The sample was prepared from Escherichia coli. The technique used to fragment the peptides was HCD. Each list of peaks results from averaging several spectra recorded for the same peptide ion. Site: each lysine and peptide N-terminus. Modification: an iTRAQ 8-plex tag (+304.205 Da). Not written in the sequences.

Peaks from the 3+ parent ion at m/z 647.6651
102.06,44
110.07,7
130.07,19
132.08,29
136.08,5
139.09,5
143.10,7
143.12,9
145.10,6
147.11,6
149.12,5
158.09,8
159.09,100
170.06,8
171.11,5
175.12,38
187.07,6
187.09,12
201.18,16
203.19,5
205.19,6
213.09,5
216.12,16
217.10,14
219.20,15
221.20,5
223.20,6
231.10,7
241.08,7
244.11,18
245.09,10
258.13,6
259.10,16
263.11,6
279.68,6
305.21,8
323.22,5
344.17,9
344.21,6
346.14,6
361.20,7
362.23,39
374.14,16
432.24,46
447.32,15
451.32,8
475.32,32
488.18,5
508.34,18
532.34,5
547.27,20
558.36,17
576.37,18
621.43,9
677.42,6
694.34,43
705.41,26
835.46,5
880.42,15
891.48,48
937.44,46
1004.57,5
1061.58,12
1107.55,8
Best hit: GLTEEGLGWFDAWR
Chance of being right: 99%
Also possible: -
Calculated monoisotopic mass: 1939.9735 Da | Intensity explained: 72% | Cleavages seen: 13 of 13 | Organism: Escherichia coli
Peaks accounted for:
102.06 → imm E
143.12 → int. GL-CO
158.09 → y1-NH3
159.09 → imm W
171.11 → int. GL
175.12 → y1
187.07 → int. EG
213.09 → int. TE-H2O
216.12 → int. GW-CO
231.10 → int. TE
241.08 → int. EE-H2O
244.11 → int. GW
258.13 → int. AW
259.10 → int. EE
263.11 → int. FD
305.21 → cleaved tag
344.17 → y2-NH3
361.20 → y2
362.23 → b1
432.24 → y3
447.32 → a2
475.32 → b2
547.27 → y4
558.36 → b3-H2O
576.37 → b3
677.42 → a4
694.34 → y5
705.41 → b4
880.42 → y6
891.48 → b6
937.44 → y7
1004.57 → b7
1061.58 → b8
1107.55 → y9